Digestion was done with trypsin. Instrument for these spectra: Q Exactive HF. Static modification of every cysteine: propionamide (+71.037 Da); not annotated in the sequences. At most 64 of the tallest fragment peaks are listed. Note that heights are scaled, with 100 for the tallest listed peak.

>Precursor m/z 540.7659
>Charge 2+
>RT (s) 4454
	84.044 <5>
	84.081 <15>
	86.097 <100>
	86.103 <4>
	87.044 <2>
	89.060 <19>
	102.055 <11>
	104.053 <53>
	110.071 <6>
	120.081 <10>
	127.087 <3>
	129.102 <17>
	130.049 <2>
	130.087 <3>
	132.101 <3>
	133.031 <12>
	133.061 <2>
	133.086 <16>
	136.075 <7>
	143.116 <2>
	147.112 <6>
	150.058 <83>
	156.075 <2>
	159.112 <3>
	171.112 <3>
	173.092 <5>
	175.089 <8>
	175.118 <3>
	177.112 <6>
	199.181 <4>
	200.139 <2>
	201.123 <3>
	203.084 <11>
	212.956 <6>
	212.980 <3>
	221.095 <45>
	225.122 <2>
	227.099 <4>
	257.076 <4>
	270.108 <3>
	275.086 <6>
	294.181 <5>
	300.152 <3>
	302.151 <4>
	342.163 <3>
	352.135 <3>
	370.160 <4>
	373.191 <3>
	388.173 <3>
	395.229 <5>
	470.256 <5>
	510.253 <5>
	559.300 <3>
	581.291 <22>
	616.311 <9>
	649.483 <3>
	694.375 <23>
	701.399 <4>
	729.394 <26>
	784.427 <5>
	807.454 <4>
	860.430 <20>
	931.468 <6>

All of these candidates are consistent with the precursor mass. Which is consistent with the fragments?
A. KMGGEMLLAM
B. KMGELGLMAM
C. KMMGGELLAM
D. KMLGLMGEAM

Option B, KMGELGLMAM. For the b and y ions, the match counts are 4 for A, 7 for B, 4 for C and 4 for D.

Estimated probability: 99%
Peak annotations:
150.058: y1
221.095: y2
352.135: y3
616.311: b6
729.394: b7
860.430: b8
931.468: b9
203.084: y2-H2O
701.399: a7
143.116: internal LG-CO
171.112: internal LG
300.152: internal GEL
302.151: internal GLM
373.191: internal GLMA
84.044: imm E-H2O
84.081: imm K-NH3
86.097: imm L/I
102.055: imm E
104.053: imm M